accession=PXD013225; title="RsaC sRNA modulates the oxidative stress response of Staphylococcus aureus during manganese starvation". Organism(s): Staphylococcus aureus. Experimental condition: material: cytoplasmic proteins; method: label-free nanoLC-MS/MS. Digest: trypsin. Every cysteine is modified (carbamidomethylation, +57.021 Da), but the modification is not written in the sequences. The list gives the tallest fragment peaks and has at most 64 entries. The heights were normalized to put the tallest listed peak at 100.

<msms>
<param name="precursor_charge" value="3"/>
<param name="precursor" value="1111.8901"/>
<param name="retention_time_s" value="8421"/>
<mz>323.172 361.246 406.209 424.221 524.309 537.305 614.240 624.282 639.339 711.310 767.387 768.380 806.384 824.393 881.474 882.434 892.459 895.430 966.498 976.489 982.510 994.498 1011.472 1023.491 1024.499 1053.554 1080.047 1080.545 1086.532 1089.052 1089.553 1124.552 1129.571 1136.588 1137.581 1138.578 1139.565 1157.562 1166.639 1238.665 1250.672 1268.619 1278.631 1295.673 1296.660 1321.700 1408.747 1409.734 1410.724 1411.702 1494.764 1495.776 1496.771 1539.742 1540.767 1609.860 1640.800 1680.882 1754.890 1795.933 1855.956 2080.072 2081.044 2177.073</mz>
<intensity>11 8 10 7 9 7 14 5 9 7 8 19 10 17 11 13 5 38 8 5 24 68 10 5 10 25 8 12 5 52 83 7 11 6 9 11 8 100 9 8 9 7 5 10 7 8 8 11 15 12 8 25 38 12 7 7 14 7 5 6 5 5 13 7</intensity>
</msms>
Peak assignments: 361.246 (y3), 524.309 (y4), 639.339 (y5), 768.380 (y6), 881.474 (y7), 982.510 (y8), 1053.554 (y9), 1166.639 (y10), 1295.673 (y11), 1410.724 (y12), 1539.742 (y13), 1640.800 (y14), 2080.072 (y18), 2177.073 (y19), 1089.052 (y19^2), 624.282 (b7), 711.310 (b8), 824.393 (b9), 895.430 (b10), 994.498 (b11), 1157.562 (b12), 1278.631 (y11-NH3), 1080.047 (y19-H2O^2), 1080.545 (y19-NH3^2), 806.384 (b9-H2O), 976.489 (b11-H2O), 1139.565 (b12-H2O), 1011.472 (b20-NH3^2), 1129.571 (a12), 323.172 (internal-PPQ), 424.221 (internal-PPQT), 537.305 (internal-PPQTL), 1089.553 (y19^2 iso1)
Likeliest peptide: AGVHSGDSIAVYPPQTLTEDELATLEDYTIK
P(correct): 0.50
Close rivals: AGVHSGDSIAVYPPQTLTEDEIATLEDYTIK (confidence 0.50)
Mass alone cannot separate the I and L versions.